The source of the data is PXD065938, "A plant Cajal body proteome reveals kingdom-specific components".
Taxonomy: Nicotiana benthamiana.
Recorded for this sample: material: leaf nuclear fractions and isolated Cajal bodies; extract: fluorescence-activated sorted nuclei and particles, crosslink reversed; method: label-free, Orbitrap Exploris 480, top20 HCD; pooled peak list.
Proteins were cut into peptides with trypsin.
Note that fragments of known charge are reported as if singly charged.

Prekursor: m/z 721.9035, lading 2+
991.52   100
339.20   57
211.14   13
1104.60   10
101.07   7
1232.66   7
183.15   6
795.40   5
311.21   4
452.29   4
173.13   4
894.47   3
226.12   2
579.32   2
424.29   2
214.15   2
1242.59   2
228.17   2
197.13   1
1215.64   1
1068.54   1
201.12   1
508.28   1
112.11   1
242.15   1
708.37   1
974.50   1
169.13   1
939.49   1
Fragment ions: y4 at 508.28, y5 at 579.32, y6 at 708.37, y7 at 795.40, y8 at 894.47, y9 at 991.52, y10 at 1104.60, y11 at 1232.66, b2 at 211.14, b3 at 339.20, b4 at 452.29, y9-17 at 974.50, y11-17 at 1215.64, a1 at 112.11, a2 at 183.15, a3 at 311.21, a4 at 424.29, internal PV-28 at 169.13, internal PV at 197.13, internal QI-28 at 214.15, internal QI at 242.15, Imm-Q at 101.07
Candidates, best first:
1. (+26)-IAQIPVSEAYLGR (85%)
PTMs: an acetaldehyde adduct on the N-terminus
Bond coverage: 8 of 12
Precursor neutral mass: 1441.792 Da
Order taken from the database: I1-A2, Y10-R13